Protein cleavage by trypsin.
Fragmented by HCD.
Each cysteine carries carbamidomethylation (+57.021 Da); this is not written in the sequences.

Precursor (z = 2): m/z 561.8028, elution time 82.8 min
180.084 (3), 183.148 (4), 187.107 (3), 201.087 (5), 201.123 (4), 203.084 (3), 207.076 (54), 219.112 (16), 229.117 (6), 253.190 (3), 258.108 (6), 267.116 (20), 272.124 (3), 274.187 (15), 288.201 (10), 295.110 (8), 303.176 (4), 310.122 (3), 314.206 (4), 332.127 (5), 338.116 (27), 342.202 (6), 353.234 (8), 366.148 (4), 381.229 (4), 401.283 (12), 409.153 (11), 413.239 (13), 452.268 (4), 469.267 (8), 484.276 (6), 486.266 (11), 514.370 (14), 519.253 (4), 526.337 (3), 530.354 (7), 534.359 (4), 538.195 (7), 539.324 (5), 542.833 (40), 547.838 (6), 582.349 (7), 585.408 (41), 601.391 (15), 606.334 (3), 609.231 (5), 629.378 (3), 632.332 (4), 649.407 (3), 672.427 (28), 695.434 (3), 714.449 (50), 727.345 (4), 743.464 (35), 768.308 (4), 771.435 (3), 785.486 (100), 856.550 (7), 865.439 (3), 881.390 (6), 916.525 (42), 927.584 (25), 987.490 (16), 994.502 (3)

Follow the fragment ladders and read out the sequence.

Precursor m/z 561.8028, charge 2+, neutral mass 1121.591 Da.

Beginning at water plus a proton (19.018), read the y ions from the C-terminus:
y2 288.201: +269.183 = possibly L/I + R
y3 401.283: +113.082 = L/I
y4 514.370: +113.087 = L/I
y5 585.408: +71.038 = A
y6 714.449: +129.041 = E
y7 785.486: +71.037 = A
y8 916.525: +131.039 = M
Spacing between the final y ion and MH+: 206.07 = Y with the terminal +43.01

The b ladder begins at 1.007 (a proton) and is read from the N-terminus:
b1 207.076: +206.069 = Y with the terminal +43.01
b2 338.116: +131.040 = M
b3 409.153: +71.037 = A
b4 538.195: +129.042 = E
b5 609.231: +71.036 = A

Result: [Carbamyl]-YMAEALL[269.183], incomplete where a mass is shown. Any L could be I.

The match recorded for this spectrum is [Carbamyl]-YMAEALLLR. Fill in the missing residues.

Gap 269.183 -> LR (269.185)
The peptide's calculated mass is 1121.590 Da.

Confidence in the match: firm
Ion assignments:
mz,ion
785.486,y(7)
207.076,b(1)
714.449,y(6)
916.525,y(8)
585.408,y(5)
338.116,b(2)
514.370,y(4)
401.283,y(3)
409.153,b(3)
288.201,y(2)
538.195,b(4)
332.127,int MAE
201.087,int AE
609.231,b(5)
272.124,int AEA
203.084,int MA
310.122,a(2)